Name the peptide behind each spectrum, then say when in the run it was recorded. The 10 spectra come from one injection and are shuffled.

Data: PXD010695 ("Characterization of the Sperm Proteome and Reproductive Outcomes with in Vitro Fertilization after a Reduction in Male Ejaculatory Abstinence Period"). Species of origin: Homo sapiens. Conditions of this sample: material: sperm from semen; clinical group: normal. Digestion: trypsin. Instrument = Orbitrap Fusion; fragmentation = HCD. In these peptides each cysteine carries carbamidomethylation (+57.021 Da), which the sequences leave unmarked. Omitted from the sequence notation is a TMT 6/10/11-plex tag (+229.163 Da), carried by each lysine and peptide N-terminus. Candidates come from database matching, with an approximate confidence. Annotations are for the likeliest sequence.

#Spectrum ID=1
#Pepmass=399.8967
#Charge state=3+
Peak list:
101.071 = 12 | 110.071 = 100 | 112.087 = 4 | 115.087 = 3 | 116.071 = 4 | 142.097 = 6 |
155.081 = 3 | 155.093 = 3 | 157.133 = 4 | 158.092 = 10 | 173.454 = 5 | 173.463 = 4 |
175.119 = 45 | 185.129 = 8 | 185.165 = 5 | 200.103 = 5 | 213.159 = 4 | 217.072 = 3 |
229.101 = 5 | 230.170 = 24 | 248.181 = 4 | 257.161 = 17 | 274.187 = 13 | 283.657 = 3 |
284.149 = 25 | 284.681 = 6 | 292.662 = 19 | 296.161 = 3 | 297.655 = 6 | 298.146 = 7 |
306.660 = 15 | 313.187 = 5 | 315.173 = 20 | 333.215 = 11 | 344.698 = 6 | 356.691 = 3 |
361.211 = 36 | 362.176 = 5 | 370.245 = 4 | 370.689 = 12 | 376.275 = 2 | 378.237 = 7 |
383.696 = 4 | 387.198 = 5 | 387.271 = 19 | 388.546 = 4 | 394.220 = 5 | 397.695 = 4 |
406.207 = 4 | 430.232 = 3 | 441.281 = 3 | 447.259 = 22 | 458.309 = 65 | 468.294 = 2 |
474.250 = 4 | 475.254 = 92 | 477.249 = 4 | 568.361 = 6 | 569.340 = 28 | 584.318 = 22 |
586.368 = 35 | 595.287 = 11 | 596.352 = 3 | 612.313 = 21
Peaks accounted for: 175.119 y1, 274.187 y2, 387.271 y3, 458.309 y4, 586.368 y5, 361.211 b1, 475.254 b2, 612.313 b3, 306.660 b3²⁺, 370.689 b4²⁺, 406.207 b5²⁺, 158.092 y1-NH3, 257.161 y2-NH3, 370.245 y3-NH3, 441.281 y4-NH3, 569.340 y5-NH3, 595.287 b3-NH3, 297.655 b3-H2O²⁺, 298.146 b3-NH3²⁺, 362.176 b4-NH3²⁺, 397.695 b5-NH3²⁺, 333.215 a1, 447.259 a2, 584.318 a3, 394.220 parent-NH3³⁺, 157.133 internal AL-CO, 185.129 internal AL, 185.165 internal LV-CO, 200.103 internal QA, 213.159 internal LV, 313.187 internal QAL, 101.071 imm. Q, 110.071 imm. H, 112.087 imm. R-NH3, 230.170 cleaved tag
Rank 1: MNHQALVR
ID confidence: almost certain, 99%
Next best: none close
Recorded at 12.1 min

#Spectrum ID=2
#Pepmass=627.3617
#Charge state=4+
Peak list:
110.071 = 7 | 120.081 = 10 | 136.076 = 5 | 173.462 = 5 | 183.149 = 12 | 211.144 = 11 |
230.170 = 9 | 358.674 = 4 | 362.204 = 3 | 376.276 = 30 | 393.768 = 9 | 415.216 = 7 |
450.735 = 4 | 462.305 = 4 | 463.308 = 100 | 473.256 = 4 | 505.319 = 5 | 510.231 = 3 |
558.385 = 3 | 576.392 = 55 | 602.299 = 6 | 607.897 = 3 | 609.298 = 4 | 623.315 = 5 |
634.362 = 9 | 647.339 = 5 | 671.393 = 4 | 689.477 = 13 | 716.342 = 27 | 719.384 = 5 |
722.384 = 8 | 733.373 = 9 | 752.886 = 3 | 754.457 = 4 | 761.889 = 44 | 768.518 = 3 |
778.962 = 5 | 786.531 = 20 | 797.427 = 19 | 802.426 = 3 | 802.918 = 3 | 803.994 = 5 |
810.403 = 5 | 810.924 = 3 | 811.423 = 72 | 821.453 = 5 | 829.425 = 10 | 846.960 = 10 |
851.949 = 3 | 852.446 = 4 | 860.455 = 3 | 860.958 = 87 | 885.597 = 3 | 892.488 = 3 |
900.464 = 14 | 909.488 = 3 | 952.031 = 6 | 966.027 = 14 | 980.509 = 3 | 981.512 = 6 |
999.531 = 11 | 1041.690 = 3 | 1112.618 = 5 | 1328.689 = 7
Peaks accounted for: 376.276 y1, 463.308 y2, 576.392 y3, 689.477 y4, 786.531 y5, 393.768 y5²⁺, 885.597 y6, 1041.690 y8, 754.457 y12²⁺, 803.994 y13²⁺, 473.256 b2, 602.299 b3, 716.342 b4, 829.425 b5, 900.464 b6, 999.531 b7, 1112.618 b8, 1328.689 b10, 733.373 b11²⁺, 761.889 b12²⁺, 811.423 b13²⁺, 860.958 b14²⁺, 909.488 b15²⁺, 966.027 b16²⁺, 558.385 y3-H2O, 768.518 y5-H2O, 981.512 b7-H2O, 752.886 b12-H2O²⁺, 802.918 b13-NH3²⁺, 851.949 b14-H2O²⁺, 852.446 b14-NH3²⁺, 183.149 internal PL-CO, 211.144 internal PL, 110.071 imm. H, 230.170 cleaved tag
Rank 1: DQENLAVITDHGVVPLLSK
ID confidence: almost certain, 99%
Next best: none close
Recorded at 30.6 min

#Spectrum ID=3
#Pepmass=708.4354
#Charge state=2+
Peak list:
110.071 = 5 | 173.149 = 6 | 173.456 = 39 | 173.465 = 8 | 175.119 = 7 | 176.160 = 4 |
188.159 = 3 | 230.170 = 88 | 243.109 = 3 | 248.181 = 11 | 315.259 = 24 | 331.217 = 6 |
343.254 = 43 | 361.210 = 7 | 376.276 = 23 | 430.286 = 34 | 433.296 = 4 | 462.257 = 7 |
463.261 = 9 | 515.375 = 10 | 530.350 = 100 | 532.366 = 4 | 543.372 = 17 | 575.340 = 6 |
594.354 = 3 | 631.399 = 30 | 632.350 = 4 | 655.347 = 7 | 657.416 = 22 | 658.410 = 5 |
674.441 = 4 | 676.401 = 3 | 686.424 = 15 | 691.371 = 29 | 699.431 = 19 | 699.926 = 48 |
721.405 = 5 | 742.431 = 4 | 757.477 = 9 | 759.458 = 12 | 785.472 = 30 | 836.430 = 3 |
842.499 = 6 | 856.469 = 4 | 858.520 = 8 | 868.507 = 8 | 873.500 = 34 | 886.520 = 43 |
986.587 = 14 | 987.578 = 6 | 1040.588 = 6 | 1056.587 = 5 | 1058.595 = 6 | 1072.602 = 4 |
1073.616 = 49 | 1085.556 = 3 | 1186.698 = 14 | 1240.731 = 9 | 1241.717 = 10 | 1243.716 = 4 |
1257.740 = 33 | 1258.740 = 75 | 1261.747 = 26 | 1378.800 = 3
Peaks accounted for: 376.276 y1, 433.296 y2, 530.350 y3, 631.399 y4, 759.458 y5, 873.500 y6, 986.587 y7, 1073.616 y8, 343.254 b1, 430.286 b2, 543.372 b3, 657.416 b4, 785.472 b5, 886.520 b6, 1040.588 b8, 742.431 y5-NH3, 856.469 y6-NH3, 1056.587 y8-NH3, 868.507 b6-H2O, 315.259 a1, 515.375 a3, 757.477 a5, 858.520 a6, 699.431 parent-H2O²⁺, 699.926 parent-NH3²⁺, 243.109 internal NQ, 230.170 cleaved tag
Rank 1: ISINQTPGK
ID confidence: almost certain, 99%
Next best: none close
Recorded at 20.1 min

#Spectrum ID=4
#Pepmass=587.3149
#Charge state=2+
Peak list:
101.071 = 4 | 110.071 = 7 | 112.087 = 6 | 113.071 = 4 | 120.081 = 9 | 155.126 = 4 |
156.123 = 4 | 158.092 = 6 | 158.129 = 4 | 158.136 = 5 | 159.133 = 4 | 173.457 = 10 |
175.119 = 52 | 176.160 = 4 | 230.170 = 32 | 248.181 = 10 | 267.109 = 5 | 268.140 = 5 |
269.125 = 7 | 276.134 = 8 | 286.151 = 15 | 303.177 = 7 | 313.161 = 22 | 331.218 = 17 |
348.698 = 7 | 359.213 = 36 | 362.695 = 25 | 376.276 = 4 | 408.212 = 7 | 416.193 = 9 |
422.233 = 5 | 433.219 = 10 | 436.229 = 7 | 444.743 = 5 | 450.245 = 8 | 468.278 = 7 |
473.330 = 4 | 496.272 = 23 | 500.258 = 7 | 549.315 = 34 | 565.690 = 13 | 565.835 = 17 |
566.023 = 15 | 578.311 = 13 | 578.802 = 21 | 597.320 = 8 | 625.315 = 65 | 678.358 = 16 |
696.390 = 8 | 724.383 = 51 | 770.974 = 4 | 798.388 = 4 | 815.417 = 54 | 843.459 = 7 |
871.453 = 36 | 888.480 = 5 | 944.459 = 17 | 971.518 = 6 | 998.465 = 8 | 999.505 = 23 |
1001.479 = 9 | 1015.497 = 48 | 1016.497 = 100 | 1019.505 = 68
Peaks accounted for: 175.119 y1, 303.177 y2, 450.245 y3, 549.315 y4, 678.358 y5, 815.417 y6, 408.212 y6²⁺, 359.213 b1, 496.272 b2, 625.315 b3, 724.383 b4, 362.695 b4²⁺, 871.453 b5, 436.229 b5²⁺, 999.505 b6, 500.258 b6²⁺, 158.092 y1-NH3, 286.151 y2-NH3, 433.219 y3-NH3, 798.388 y6-NH3, 331.218 a1, 468.278 a2, 597.320 a3, 696.390 a4, 843.459 a5, 971.518 a6, 578.311 parent-H2O²⁺, 578.802 parent-NH3²⁺, 267.109 internal HE, 276.134 internal FQ, 101.071 imm. Q, 110.071 imm. H, 112.087 imm. R-NH3, 120.081 imm. F, 230.170 cleaved tag
Rank 1: EHEVFQR
ID confidence: almost certain, 99%
Next best: none close
Recorded at 12.0 min

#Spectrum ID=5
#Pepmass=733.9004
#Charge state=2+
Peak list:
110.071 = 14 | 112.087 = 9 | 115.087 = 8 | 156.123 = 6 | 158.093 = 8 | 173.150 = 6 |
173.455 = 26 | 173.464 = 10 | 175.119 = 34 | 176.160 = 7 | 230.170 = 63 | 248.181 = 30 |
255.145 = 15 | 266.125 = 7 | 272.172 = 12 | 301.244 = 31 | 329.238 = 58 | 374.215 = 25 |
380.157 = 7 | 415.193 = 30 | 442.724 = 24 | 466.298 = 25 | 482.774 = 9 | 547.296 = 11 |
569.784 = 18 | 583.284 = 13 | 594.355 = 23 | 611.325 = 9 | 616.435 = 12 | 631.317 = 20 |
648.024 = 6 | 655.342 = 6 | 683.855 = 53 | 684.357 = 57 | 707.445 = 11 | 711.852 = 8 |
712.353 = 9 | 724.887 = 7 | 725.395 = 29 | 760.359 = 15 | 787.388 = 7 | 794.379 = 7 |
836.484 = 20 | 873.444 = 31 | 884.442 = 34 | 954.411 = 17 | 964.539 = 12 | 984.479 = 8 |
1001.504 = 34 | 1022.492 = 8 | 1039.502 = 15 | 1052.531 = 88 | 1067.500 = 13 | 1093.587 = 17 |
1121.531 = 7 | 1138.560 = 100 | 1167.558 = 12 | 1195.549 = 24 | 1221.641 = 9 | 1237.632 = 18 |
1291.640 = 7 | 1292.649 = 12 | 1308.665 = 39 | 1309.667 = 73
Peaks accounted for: 175.119 y1, 374.215 y3, 631.317 y5, 760.359 y6, 873.444 y7, 1001.504 y8, 1138.560 y9, 569.784 y9²⁺, 329.238 b1, 466.298 b2, 594.355 b3, 707.445 b4, 836.484 b5, 964.539 b6, 482.774 b6²⁺, 1093.587 b7, 547.296 b7²⁺, 1221.641 b8, 611.325 b8²⁺, 158.093 y1-NH3, 984.479 y8-NH3, 1121.531 y9-NH3, 301.244 a1, 266.125 internal HQ, 110.071 imm. H, 112.087 imm. R-NH3, 230.170 cleaved tag
Rank 1: VHQLEQEQAR
ID confidence: almost certain, 99%
Next best: none close
Recorded at 12.2 min

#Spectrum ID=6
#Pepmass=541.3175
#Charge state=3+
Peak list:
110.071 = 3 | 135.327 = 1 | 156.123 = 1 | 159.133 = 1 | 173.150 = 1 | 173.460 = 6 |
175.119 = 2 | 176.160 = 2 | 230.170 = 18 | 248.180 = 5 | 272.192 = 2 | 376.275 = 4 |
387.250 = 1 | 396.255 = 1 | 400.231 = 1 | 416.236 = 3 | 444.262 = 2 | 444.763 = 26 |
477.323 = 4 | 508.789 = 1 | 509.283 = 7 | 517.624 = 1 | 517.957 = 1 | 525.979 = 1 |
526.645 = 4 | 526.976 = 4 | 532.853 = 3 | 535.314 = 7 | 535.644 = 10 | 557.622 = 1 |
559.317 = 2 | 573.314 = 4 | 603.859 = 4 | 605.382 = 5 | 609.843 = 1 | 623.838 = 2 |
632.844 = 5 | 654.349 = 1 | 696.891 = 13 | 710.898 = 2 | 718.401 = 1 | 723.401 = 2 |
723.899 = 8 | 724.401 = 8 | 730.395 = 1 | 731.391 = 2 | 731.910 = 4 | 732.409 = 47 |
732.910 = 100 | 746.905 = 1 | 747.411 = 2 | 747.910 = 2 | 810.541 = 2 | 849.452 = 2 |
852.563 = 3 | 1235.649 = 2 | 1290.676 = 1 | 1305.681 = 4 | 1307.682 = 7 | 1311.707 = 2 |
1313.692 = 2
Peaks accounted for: 376.275 y1, 477.323 y2, 605.382 y3, 849.452 y5, 603.859 y6²⁺, 416.236 b2, 387.250 b3²⁺, 444.763 b4²⁺, 509.283 b5²⁺, 573.314 b6²⁺, 623.838 b7²⁺, 535.314 parent-H2O³⁺, 535.644 parent-NH3³⁺, 730.395 internal KDEQ, 230.170 cleaved tag
Rank 1: GEKDEQTK
ID confidence: almost certain, 99%
Next best: none close
Recorded at 10.7 min

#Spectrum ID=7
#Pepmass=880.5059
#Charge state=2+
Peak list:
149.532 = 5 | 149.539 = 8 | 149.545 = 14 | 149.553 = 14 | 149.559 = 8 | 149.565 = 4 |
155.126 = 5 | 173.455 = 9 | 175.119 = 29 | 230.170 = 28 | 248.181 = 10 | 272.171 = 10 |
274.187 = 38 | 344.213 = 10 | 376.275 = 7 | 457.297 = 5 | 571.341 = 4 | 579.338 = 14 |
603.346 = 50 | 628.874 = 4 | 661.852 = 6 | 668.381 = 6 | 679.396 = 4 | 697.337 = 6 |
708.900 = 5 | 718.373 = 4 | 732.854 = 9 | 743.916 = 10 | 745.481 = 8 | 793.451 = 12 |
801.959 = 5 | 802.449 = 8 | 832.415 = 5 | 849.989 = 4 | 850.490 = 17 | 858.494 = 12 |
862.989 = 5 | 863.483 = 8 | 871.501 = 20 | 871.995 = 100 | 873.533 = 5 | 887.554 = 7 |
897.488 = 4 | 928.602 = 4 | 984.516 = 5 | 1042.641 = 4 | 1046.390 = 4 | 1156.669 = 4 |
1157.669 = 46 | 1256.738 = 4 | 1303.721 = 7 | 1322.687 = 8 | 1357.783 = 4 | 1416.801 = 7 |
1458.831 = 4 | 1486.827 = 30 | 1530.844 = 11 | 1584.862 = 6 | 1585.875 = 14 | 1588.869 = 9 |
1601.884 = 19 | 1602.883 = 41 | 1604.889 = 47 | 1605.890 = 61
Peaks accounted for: 175.119 y1, 274.187 y2, 603.346 y5, 718.373 y6, 832.415 y7, 1303.721 y9, 1416.801 y10, 708.900 y10²⁺, 344.213 b1, 457.297 b2, 571.341 b3, 928.602 b4, 1042.641 b5, 1157.669 b6, 579.338 b6²⁺, 1256.738 b7, 628.874 b7²⁺, 1357.783 b8, 679.396 b8²⁺, 1486.827 b9, 743.916 b9²⁺, 793.451 b10²⁺, 1458.831 a9, 871.501 parent-H2O²⁺, 871.995 parent-NH3²⁺, 230.170 cleaved tag
Rank 1: NLNKNDVTEVR
ID confidence: almost certain, 99%
Next best: none close
Recorded at 17.5 min

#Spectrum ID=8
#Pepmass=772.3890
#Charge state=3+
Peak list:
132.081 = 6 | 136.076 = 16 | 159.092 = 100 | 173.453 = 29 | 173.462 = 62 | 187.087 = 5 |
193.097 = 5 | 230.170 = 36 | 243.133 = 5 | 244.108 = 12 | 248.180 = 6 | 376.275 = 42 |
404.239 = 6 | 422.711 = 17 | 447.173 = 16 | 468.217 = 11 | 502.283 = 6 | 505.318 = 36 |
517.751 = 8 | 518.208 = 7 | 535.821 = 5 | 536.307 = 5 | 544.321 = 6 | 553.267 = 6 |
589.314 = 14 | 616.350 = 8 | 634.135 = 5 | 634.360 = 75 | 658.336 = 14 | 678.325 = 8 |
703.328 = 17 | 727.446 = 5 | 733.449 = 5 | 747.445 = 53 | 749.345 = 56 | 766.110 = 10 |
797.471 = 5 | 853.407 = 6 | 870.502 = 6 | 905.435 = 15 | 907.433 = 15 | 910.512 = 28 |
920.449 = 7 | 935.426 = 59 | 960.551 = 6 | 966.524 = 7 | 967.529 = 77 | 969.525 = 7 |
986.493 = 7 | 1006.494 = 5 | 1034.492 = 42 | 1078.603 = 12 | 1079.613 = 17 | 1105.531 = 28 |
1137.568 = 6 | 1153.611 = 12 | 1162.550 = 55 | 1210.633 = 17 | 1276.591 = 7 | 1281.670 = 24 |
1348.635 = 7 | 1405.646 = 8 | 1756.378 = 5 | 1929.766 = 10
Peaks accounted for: 376.275 y1, 505.318 y2, 634.360 y3, 747.445 y4, 910.512 y5, 967.529 y6, 1153.611 y7, 1210.633 y8, 1281.670 y9, 502.283 b3, 589.314 b4, 749.345 b5, 935.426 b6, 1034.492 b7, 1105.531 b8, 1162.550 b9, 1348.635 b10, 1405.646 b11, 616.350 y3-H2O, 907.433 a6, 1006.494 a7, 243.133 internal IE, 244.108 internal GW, 136.076 imm. Y, 159.092 imm. W, 230.170 cleaved tag
Rank 1: GSQSCWVAGWGYIEEK
ID confidence: almost certain, 99%
Next best: none close
Recorded at 38.7 min

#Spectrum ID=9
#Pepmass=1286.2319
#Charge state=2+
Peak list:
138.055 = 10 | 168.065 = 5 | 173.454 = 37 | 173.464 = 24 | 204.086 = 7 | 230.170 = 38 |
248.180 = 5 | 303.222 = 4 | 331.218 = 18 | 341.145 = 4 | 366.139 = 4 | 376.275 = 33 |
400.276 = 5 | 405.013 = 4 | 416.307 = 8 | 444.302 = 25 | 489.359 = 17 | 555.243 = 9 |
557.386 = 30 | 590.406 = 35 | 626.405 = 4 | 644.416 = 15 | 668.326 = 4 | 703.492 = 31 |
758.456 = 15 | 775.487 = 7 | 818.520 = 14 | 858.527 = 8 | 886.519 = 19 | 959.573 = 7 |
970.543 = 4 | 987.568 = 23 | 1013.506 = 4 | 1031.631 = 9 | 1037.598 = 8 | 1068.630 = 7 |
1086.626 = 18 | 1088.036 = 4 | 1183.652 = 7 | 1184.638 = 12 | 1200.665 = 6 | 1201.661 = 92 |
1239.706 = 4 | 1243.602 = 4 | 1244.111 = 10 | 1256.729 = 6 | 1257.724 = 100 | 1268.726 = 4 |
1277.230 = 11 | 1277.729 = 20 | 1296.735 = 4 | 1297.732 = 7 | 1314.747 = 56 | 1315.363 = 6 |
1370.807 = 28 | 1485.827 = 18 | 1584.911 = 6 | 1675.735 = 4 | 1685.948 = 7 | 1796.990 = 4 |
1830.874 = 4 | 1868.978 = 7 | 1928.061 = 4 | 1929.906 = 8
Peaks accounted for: 376.275 y1, 489.359 y2, 590.406 y3, 703.492 y4, 818.520 y5, 1031.631 y7, 1257.724 y9, 1370.807 y10, 1485.827 y11, 1584.911 y12, 1685.948 y13, 1928.061 y15, 331.218 b1, 444.302 b2, 557.386 b3, 644.416 b4, 758.456 b5, 886.519 b6, 987.568 b7, 1086.626 b8, 1201.661 b9, 1314.747 b10, 1868.978 b15, 1239.706 y9-H2O, 1796.990 y14-NH3, 626.405 b4-H2O, 970.543 b7-NH3, 1068.630 b8-H2O, 1183.652 b9-H2O, 1184.638 b9-NH3, 1296.735 b10-H2O, 303.222 a1, 416.307 a2, 858.527 a6, 959.573 a7, 1277.230 parent-H2O²⁺, 1277.729 parent-NH3²⁺, 341.145 internal PEN, 555.243 internal PENVD, 668.326 internal PENVDI, 230.170 cleaved tag
Rank 1: TILSNQTVDIPENVDITLK
ID confidence: almost certain, 99%
Next best: none close
Recorded at 32.1 min

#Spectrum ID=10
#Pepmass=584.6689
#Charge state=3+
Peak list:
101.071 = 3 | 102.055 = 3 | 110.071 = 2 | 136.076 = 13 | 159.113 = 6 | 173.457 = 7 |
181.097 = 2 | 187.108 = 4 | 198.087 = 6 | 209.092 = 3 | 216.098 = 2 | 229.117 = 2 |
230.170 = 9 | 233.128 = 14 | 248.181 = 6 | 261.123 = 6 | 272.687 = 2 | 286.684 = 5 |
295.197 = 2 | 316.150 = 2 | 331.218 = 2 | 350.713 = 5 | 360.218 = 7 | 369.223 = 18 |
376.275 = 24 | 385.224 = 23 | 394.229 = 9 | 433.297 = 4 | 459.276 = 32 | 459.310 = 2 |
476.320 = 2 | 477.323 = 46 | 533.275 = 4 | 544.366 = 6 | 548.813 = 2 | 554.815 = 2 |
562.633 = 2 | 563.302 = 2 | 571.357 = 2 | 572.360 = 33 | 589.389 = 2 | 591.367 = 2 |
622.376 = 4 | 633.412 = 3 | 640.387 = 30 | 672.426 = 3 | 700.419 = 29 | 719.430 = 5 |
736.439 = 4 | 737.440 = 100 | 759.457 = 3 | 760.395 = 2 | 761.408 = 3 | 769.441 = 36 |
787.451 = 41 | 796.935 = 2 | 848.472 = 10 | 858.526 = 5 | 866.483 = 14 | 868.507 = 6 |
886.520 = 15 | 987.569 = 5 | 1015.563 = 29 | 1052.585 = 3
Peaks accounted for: 376.275 y1, 477.323 y2, 640.387 y3, 737.440 y4, 369.223 y4²⁺, 866.483 y5, 1052.585 y7, 331.218 b1, 459.276 b2, 572.360 b3, 700.419 b4, 787.451 b5, 886.520 b6, 1015.563 b7, 459.310 y2-H2O, 622.376 y3-H2O, 719.430 y4-H2O, 360.218 y4-H2O²⁺, 848.472 y5-H2O, 769.441 b5-H2O, 868.507 b6-H2O, 544.366 a3, 672.426 a4, 759.457 a5, 858.526 a6, 987.569 a7, 159.113 internal SV-CO, 187.108 internal SV, 198.087 internal QS-H2O, 216.098 internal QS, 229.117 internal VE, 233.128 internal PY-CO, 261.123 internal PY, 316.150 internal SVE, 101.071 imm. Q, 102.055 imm. E, 136.076 imm. Y, 230.170 cleaved tag
Rank 1: TQIQSVEPYTK
ID confidence: almost certain, 99%
Next best: none close
Recorded at 20.9 min